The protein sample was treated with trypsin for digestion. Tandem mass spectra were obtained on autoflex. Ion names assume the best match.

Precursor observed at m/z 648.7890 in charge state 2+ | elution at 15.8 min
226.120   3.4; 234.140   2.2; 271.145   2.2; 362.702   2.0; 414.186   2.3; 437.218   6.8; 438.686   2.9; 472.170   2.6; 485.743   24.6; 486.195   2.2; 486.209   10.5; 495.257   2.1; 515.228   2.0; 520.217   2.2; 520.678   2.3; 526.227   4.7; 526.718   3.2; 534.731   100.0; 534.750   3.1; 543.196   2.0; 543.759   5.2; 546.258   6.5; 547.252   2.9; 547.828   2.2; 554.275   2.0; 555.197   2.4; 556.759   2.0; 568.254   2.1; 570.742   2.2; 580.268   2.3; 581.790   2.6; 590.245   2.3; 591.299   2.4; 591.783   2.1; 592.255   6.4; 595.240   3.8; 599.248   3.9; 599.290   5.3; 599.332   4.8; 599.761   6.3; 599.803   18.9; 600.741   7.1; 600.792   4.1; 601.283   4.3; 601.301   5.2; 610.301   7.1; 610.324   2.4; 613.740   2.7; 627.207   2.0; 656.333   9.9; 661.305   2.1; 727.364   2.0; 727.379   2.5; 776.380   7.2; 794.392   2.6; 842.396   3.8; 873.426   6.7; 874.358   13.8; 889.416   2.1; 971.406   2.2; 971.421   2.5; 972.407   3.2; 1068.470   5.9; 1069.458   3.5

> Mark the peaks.
437.218 y8-H3PO4++; 485.743 y9-H3PO4++; 486.209 y8++; 526.227 y9-NH3++; 534.731 y9++; 592.255 y10++; 599.803 parent-H3PO4++; 610.301 y5; 776.380 y7-H3PO4; 873.426 y8-H3PO4; 874.358 y7; 971.406 y8; 1068.470 y9

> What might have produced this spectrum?
1. LDPPPS(+79.97)PHSNR - fairly high, 95%